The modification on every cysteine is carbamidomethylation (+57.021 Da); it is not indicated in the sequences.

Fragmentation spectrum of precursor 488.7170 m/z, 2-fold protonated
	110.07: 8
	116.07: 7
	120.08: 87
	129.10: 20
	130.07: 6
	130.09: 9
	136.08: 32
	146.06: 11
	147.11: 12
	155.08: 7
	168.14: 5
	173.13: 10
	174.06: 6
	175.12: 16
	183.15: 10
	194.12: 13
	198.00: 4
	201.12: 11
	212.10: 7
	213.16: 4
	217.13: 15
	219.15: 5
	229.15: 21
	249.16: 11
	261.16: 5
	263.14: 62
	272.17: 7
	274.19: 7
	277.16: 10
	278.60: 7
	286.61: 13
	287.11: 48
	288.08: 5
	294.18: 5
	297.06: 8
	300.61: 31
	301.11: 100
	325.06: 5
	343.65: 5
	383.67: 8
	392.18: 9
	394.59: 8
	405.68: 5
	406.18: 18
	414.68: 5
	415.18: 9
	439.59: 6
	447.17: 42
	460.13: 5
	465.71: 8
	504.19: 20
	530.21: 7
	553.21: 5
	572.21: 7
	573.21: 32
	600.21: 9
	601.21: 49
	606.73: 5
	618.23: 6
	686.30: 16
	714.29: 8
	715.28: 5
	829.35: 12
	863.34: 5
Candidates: {"LDDAN(+0.98)DAGGK": "tentative"}
Marked peaks: y1-H2O at 129.10 | y1-NH3 at 130.09 | y1 at 147.11 | a2 at 201.12 | y3 at 261.16 | b4 at 415.18 | b5 at 530.21 | y9 at 863.34

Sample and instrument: Sample source (organism): Mus musculus. The digestion used trypsin. Fragmentation by HCD; spectra measured on Orbitrap Exploris 480.